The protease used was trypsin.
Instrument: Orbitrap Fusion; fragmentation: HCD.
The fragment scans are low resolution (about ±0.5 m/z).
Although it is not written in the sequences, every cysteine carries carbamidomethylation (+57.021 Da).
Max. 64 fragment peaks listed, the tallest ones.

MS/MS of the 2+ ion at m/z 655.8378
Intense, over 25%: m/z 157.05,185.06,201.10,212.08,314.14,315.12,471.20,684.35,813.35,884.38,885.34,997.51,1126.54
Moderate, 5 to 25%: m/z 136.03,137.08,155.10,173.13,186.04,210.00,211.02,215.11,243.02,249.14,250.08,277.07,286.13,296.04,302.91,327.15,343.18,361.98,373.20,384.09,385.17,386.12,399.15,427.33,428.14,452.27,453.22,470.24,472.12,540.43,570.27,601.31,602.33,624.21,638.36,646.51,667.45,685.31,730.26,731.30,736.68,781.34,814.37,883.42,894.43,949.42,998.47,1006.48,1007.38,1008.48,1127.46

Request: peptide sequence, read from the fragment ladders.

The precursor ion (m/z 655.8378, charge 2+) has a neutral mass of 1309.661 Da.

The y series is read from the C-terminus and starts from water plus a proton (19.018):
y 155.10: +136.08 = a gap, not read here
y 212.08: +56.98 = G
y 327.15: +115.07 = D
y 384.09: +56.94 = G
y 471.20: +87.11 = S
y 570.27: +99.07 = V
y 684.35: +114.08 = N
y 813.35: +129.00 = E
y 884.38: +71.03 = A
y 997.51: +113.13 = L/I
y 1126.54: +129.03 = E
The last y ion falls 184.13 short of MH+, which corresponds to a gap that could be A + L/I, or P + S

b ions: N-terminus first, starting mass one proton (1.007):
b2 185.06: +184.05 = a gap that could be A + L/I, or P + S
b3 314.14: +129.08 = E
b4 427.33: +113.19 = L/I

Reading, N- to C-terminus: {184.05}ELAENVSGDG{136.08} (unresolved stretches are given as masses). Mass does not tell L from I, so L stands for either.

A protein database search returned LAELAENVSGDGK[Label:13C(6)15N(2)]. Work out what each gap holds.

184.05 = LA (calculated 184.121)
136.08 = K[Label:13C(6)15N(2)] (calculated 136.109)
Whole peptide: calculated 1309.661 Da, measured 1309.661.

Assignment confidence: very strong, 99%
Fragment annotation:
  185.06 b2
  884.38 y9
  314.14 b3
  157.05 a2
  813.35 y8
  471.20 y5
  997.51 y10
  684.35 y7
  885.34 y9 isotope
  212.08 y2
  1126.54 y11
  384.09 y4
  814.37 y8 isotope
  570.27 y6
  998.47 y10 isotope
  1127.46 y11 isotope
  399.15 a4
  685.31 y7 isotope
  470.24 a5
  286.13 a3
  427.33 b4
  453.22 y5-H2O
  327.15 y3
  472.12 y5 isotope
  296.04 b3-H2O
  155.10 y1
  667.45 y7-NH3